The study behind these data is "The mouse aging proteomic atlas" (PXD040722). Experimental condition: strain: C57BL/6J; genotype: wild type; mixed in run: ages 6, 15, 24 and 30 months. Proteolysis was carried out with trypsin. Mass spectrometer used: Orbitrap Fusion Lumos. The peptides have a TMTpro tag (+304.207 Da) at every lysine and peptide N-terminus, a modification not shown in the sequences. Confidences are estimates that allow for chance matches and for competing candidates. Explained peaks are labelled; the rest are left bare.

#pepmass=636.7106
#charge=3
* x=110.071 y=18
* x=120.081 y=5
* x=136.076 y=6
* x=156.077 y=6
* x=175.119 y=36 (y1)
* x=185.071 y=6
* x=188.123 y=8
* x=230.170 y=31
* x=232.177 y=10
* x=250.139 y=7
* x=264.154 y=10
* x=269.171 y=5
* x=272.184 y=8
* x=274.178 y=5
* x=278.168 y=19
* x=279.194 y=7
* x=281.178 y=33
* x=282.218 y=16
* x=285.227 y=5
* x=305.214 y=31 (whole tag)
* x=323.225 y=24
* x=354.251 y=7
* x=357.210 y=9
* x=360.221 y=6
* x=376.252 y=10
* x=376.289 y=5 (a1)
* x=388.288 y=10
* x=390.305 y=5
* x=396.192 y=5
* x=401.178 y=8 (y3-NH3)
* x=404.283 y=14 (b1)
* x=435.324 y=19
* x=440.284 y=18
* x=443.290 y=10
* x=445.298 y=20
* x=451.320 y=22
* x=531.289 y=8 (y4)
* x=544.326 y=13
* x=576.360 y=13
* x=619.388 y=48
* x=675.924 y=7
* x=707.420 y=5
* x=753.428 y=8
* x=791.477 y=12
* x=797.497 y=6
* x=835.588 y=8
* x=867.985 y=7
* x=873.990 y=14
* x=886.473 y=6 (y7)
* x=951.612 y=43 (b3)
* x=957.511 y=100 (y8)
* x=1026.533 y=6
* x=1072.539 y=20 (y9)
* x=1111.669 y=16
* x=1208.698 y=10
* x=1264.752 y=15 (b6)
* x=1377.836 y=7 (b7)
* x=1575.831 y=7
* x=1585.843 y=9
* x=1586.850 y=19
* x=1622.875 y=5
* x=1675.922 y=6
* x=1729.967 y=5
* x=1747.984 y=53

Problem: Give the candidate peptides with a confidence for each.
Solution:
  VKN[Deamidated]AQNLLNER, very strong

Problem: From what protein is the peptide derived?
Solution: Nebulin (Neb, A0A571BF58), residues 4374 to 4384.